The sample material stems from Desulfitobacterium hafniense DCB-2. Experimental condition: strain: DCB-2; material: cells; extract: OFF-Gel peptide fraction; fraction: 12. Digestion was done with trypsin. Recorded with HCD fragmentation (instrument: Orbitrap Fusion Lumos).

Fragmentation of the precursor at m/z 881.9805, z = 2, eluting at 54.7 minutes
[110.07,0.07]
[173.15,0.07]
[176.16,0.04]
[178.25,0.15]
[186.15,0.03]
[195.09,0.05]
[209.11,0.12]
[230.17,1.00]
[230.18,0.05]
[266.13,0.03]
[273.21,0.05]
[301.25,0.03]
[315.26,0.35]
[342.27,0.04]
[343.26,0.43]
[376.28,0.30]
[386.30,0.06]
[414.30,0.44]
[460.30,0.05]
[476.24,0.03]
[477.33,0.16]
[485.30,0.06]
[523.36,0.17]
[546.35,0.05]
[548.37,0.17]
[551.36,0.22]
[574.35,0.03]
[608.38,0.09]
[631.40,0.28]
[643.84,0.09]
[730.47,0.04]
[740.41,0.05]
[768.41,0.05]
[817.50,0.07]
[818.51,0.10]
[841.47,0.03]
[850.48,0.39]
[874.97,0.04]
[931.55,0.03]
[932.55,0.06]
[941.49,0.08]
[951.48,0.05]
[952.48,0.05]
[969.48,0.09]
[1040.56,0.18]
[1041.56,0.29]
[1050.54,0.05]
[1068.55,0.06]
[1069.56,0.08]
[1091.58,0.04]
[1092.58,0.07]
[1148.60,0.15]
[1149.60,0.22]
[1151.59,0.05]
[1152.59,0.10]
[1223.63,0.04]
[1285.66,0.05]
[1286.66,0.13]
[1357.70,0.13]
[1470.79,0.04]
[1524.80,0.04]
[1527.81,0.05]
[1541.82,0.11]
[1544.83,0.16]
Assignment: (tmt)-IAHGC(cam)NSVM(ox)ATK(tmt), probability 99%
Mods: a TMT 6/10/11-plex tag on the N-terminus, carbamidomethylation on C5, oxidation on M9 and a TMT 6/10/11-plex tag on K12
Molecular formula: C68[13C]8H129N19[15N]2O22S2
Matched intensity: 66%
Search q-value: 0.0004
Protein: Formate--tetrahydrofolate ligase 2 (fhs2, Q24ZZ8)
Organism: Desulfitobacterium hafniense
Measured neutral mass: 1761.946 Da
Order taken from the database: N6-S7
Fragment ions: y1 at 376.28 | y2 at 477.33 | y3 at 548.37 | b1 at 343.26 | b2 at 414.30 | b3 at 551.36 | b4 at 608.38 | b5 at 768.41 | b7 at 969.48 | b8 at 1068.55 | y2-NH3 at 460.30 | y4-CH4SO at 631.40 | y5-CH4SO at 730.47 | y6-CH4SO at 817.50 | y7-CH4SO at 931.55 | y8-CH4SO at 1091.58 | y9-CH4SO at 1148.60 | y10-CH4SO at 1285.66 | b7-H2O at 951.48 | b7-H2O++ at 476.24 | b8-H2O at 1050.54 | b9-CH4SO at 1151.59 | a1 at 315.26 | a2 at 386.30 | a3 at 523.36 | a5 at 740.41 | a7 at 941.49 | a8 at 1040.56 | AHG internal at 266.13 | immonium H at 110.07 | whole tag at 230.17 | b7-H2O M+1 at 952.48 | y9-CH4SO M+1 at 1149.60